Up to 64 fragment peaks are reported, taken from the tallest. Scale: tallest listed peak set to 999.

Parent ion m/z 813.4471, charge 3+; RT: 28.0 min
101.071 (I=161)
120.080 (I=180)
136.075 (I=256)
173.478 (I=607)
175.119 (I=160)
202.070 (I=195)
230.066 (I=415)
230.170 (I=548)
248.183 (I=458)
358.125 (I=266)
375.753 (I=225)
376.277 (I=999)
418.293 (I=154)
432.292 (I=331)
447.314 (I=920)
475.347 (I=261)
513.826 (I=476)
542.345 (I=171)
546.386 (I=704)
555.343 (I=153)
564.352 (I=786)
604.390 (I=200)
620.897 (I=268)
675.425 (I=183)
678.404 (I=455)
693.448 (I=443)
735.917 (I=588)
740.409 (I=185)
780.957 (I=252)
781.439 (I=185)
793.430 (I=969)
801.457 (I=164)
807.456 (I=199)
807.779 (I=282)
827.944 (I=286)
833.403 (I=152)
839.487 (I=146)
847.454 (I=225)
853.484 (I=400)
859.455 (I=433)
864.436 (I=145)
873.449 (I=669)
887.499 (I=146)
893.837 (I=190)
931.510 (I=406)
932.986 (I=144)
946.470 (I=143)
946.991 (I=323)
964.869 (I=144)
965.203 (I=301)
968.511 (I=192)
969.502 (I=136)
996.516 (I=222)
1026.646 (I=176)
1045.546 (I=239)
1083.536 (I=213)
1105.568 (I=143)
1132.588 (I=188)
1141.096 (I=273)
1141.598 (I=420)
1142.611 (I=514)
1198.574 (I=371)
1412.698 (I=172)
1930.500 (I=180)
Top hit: [+229.1629]-K[+229.1629]YIYTIDDDC[+57.0215]FVAK[+229.1629], near certain, 99%
Modified residues: a TMT 6/10/11-plex tag on the N-terminus, a TMT 6/10/11-plex tag on K1, carbamidomethylation on C10 and a TMT 6/10/11-plex tag on K14
Chemical formula: C104[13C]12H179N20[15N]3O31S
Calculated monoisotopic mass: 2437.3172 Da
Precursor error: +0.9 ppm
Cleavages seen: 12 of 13
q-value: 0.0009
Taxon: Chlamydomonas reinhardtii
Order not shown by the fragments: K1-Y2
Peak identities: imm F at 120.080, imm Y at 136.075, intact tag at 230.170, b2++ at 375.753, y1 at 376.277, b3++ at 432.292, y2 at 447.314, b4++ at 513.826, y3 at 546.386, b5-H2O++ at 555.343, b5++ at 564.352, b6++ at 620.897, b7++ at 678.404, y4 at 693.448, b8++ at 735.917, b9++ at 793.430, p-H2O+++ at 807.456, p-NH3+++ at 807.779, y5 at 853.484, b10-H2O++ at 864.436, b10++ at 873.449, b11++ at 946.991, y6 at 968.511, b12++ at 996.516, b4 at 1026.646, y7 at 1083.536, y8 at 1198.574, y10 at 1412.698

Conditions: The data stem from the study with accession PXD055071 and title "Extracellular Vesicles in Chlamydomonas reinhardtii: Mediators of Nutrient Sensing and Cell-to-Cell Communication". This sample is of Chlamydomonas reinhardtii origin. Experimental condition: material: extracellular vesicles from culture medium. Enzymatic digestion was performed using trypsin. For these measurements the instrument was Orbitrap Fusion and fragmentation was done by HCD.